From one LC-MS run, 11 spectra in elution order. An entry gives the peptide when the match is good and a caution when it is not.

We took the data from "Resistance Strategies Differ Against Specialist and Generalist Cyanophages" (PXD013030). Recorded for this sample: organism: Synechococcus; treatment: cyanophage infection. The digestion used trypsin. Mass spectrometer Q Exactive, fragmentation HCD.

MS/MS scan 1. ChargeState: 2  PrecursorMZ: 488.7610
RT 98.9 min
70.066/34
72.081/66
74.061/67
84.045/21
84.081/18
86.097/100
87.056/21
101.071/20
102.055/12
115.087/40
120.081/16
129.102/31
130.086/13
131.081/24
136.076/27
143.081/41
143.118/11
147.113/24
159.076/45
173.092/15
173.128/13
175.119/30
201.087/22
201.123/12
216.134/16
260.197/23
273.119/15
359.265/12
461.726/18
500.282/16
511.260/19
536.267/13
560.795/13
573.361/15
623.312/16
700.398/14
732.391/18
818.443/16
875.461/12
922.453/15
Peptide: TGNMDVVLK 0.99
Mods: none
Mass error: +1.6 ppm
Annotated peaks: imm(V) = 72.081, a1 = 74.061, imm(K-NH3) = 84.081, imm(L/I) = 86.097, imm(N) = 87.056, y1-H2O = 129.102, y1-NH3 = 130.086, a2 = 131.081, y1 = 147.113, b2 = 159.076, y2 = 260.197, b3 = 273.119, y3 = 359.265, y5 = 573.361, y7 = 818.443, y8 = 875.461

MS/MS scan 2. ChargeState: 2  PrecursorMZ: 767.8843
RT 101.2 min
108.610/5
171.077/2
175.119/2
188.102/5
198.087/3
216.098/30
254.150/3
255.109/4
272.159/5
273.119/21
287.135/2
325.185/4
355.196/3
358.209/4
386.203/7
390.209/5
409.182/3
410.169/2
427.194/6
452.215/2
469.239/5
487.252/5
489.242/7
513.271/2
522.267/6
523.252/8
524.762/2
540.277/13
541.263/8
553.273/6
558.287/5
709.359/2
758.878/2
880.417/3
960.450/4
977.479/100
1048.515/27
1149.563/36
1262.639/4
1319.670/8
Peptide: NTGLTAPNGGVYTNR 0.99
Mods: none
Mass error: +0.3 ppm
Annotated peaks: y1 = 175.119, a2 = 188.102, b2-H2O = 198.087, b2 = 216.098, internal TGL-H2O = 254.150, b3-H2O = 255.109, internal TGL = 272.159, b3 = 273.119, a4 = 358.209, b4 = 386.203, y3 = 390.209, b5-H2O = 469.239, b5 = 487.252, y9^2 = 489.242, y10^2 = 524.762, b6-H2O = 540.277, b6-NH3 = 541.263, y4 = 553.273, b6 = 558.287, y6 = 709.359, prec-H2O^2 = 758.878, y9-NH3 = 960.450, y9 = 977.479, y10 = 1048.515, y11 = 1149.563, y12 = 1262.639, y13 = 1319.670

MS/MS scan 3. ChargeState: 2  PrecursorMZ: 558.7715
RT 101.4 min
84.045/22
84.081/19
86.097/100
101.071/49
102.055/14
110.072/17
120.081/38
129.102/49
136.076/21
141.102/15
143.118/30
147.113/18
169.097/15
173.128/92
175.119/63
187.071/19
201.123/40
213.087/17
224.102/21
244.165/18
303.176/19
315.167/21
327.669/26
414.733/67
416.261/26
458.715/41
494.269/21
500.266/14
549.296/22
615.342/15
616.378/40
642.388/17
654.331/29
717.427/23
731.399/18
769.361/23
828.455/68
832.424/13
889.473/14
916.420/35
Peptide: SIFDHVQN(+0.98)R 0.85
Mods: deamidation on N8
Mass error: -6.7 ppm
Annotated peaks: imm(Q-NH3) = 84.045, imm(L/I) = 86.097, imm(Q) = 101.071, imm(H) = 110.072, imm(F) = 120.081, a2 = 173.128, y1 = 175.119, b2 = 201.123, y5^2 = 327.669, y7^2 = 458.715, y5 = 654.331, y6 = 769.361, y7 = 916.420

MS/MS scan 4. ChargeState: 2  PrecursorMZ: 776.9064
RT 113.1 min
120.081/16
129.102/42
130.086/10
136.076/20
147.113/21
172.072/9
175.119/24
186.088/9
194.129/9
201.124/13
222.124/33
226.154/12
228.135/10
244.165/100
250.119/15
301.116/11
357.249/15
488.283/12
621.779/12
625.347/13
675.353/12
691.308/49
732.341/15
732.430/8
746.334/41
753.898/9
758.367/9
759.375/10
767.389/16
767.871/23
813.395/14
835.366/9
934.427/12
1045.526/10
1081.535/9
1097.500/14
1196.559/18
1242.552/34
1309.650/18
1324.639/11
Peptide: GNEYGK(+57.02)EVYVLPK 0.50 / GNEYGKE(+57.02)VYVLPK 0.20
The doubt is over which residue is modified.
Annotated peaks, assuming the first: y1-H2O = 129.102, y1-NH3 = 130.086, imm(Y) = 136.076, y1 = 147.113, b2 = 172.072, y2-H2O = 226.154, y2 = 244.165, b3 = 301.116, y3 = 357.249, b7 = 835.366, b8 = 934.427, b9 = 1097.500, b10 = 1196.559, b11 = 1309.650

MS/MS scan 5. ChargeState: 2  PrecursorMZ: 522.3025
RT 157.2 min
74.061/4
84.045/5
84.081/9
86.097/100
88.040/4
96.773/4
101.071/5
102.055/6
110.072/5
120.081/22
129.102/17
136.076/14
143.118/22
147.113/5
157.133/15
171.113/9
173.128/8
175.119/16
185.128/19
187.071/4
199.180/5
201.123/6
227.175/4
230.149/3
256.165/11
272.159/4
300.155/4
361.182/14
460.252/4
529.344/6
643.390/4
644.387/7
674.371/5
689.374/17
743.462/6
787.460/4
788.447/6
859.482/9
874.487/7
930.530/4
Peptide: LAAVC(+57.02)ALLGR 0.99
Mods: carbamidomethylation on C5
Mass error: -5.1 ppm
Annotated peaks: imm(L/I) = 86.097, internal AV-CO = 143.118, a2 = 157.133, internal AV = 171.113, y1 = 175.119, b2 = 185.128, internal LL-CO = 199.180, internal LL = 227.175, b3 = 256.165, y5 = 529.344, y6 = 689.374, y7 = 788.447, y8 = 859.482

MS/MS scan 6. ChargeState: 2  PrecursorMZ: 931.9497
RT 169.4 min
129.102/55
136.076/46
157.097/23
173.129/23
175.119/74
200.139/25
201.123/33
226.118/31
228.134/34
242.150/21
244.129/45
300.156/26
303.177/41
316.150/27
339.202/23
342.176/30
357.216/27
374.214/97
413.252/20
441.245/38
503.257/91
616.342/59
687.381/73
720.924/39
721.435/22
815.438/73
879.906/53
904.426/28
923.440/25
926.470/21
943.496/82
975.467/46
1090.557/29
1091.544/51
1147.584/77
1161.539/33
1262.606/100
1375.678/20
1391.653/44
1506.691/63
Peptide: ASAEQLTWAC(+57.02)ADAIAQR as its M+1 isotope 0.99
Mods: carbamidomethylation on C10
Annotated peaks: y1 = 175.119, internal DAI = 300.156, y2 = 303.177, y3 = 374.214, y8 = 904.426, y9 = 975.467, y10 = 1161.539, y11 = 1262.606, y12 = 1375.678

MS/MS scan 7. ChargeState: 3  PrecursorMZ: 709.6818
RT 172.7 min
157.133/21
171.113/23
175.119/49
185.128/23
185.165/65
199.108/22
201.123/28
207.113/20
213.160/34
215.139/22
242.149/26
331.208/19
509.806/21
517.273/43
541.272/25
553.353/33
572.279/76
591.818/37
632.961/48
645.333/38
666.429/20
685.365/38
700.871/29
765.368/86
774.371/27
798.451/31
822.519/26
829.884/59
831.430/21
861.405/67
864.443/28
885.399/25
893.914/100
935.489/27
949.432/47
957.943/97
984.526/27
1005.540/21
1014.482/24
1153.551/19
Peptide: VLQQEGFISEISEQGEGVR and a sodium ion in place of a proton (+21.982 Da), position not fixed by the fragments 0.90
Annotated peaks: y1 = 175.119, a2 = 185.165, internal IS = 201.123, b2 = 213.160, internal LQ = 242.149, y3 = 331.208, y5 = 517.273, y6 = 645.333, y14^2 = 765.368, y7 = 774.371, y15^2 = 829.884, y8 = 861.405, y16-NH3^2 = 885.399, y16^2 = 893.914, y17-NH3^2 = 949.432, y17^2 = 957.943, y18^2 = 1014.482, b10 = 1153.551

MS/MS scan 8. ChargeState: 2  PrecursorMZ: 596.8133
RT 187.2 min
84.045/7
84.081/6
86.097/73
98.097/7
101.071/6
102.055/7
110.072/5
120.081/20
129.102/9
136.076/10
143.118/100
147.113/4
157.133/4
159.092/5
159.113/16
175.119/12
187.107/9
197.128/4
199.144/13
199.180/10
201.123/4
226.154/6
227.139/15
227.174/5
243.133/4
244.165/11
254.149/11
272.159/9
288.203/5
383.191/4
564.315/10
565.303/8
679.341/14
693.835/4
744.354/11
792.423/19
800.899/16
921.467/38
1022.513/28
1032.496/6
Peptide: (+57.02)-LTELDELFR 0.80
Annotated peaks: imm(E-H2O) = 84.045, imm(L/I) = 86.097, imm(E) = 102.055, imm(F) = 120.081, a1 = 143.118, y1 = 175.119, internal EL = 243.133, a2 = 244.165, b2-H2O = 254.149, b2 = 272.159, b3-H2O = 383.191, y4 = 564.315, y5 = 679.341, y6 = 792.423, y7 = 921.467, y8 = 1022.513

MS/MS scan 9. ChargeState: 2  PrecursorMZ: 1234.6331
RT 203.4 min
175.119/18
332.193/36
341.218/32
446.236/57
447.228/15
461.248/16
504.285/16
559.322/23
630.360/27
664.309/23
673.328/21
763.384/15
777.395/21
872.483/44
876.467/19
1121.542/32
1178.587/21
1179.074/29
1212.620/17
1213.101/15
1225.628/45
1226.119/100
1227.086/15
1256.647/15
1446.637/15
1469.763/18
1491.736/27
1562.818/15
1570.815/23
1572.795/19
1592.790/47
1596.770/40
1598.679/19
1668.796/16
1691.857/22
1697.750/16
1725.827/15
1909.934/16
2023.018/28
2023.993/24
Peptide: LINYC(+57.02)LVTGGTGPLDELAINGQK with a sodium ion in place of a proton (+21.982 Da); the site is not settled 0.90
Annotated peaks: y3 = 332.193, b3 = 341.218, y4 = 446.236, b4 = 504.285, y5 = 559.322, y6 = 630.360, b5 = 664.309, b6 = 777.395, y8 = 872.483, b7 = 876.467, y21^2 = 1121.542, prec-H2O^2 = 1225.628, prec-NH3^2 = 1226.119, y15 = 1491.736, y16 = 1592.790, b15 = 1596.770, y17 = 1691.857, b16 = 1725.827, b18 = 1909.934, b19 = 2023.018

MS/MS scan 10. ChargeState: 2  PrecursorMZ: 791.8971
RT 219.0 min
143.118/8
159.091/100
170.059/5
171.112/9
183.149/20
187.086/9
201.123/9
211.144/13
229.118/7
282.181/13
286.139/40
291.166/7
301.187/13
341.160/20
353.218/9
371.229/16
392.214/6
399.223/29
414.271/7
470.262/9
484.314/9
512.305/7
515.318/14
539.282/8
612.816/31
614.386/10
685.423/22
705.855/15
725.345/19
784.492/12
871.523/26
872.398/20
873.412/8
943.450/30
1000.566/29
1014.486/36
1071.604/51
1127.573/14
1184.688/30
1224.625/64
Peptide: ATWPLAAFGEFTSGK 0.99
Mods: none
Mass error: -2.0 ppm
Annotated peaks: imm(W) = 159.091, internal PL-CO = 183.149, internal PL = 211.144, internal PLA = 282.181, y3 = 291.166, b3-H2O = 341.160, internal PLAA = 353.218, y4 = 392.214, y5 = 539.282, y12^2 = 612.816, y13^2 = 705.855, y7 = 725.345, y9 = 943.450, y10 = 1014.486, y11 = 1127.573, y12 = 1224.625

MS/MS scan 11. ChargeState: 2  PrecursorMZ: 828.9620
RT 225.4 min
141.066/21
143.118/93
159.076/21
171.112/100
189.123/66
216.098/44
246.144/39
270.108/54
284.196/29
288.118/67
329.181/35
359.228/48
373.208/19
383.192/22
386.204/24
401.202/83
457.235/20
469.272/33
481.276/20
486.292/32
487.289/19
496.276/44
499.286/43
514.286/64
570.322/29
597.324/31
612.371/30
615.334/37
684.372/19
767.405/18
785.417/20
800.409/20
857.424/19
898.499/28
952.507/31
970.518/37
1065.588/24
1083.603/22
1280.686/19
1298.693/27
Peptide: GTELLTGQGILSQIGLG 0.99
Mods: none
Mass error: +0.0 ppm
Annotated peaks: b2-H2O = 141.066, b2 = 159.076, y2-H2O = 171.112, y2 = 189.123, internal SQ = 216.098, y3 = 246.144, b3-H2O = 270.108, internal GIL = 284.196, b3 = 288.118, internal LSQ = 329.181, y4 = 359.228, a4 = 373.208, b4-H2O = 383.192, internal SQIG = 386.204, b4 = 401.202, a5 = 486.292, y5 = 487.289, b5-H2O = 496.276, b5 = 514.286, b6-H2O = 597.324, b6 = 615.334, b8 = 800.409, b10-H2O = 952.507, b10 = 970.518, b11-H2O = 1065.588, b11 = 1083.603, b13-H2O = 1280.686, b13 = 1298.693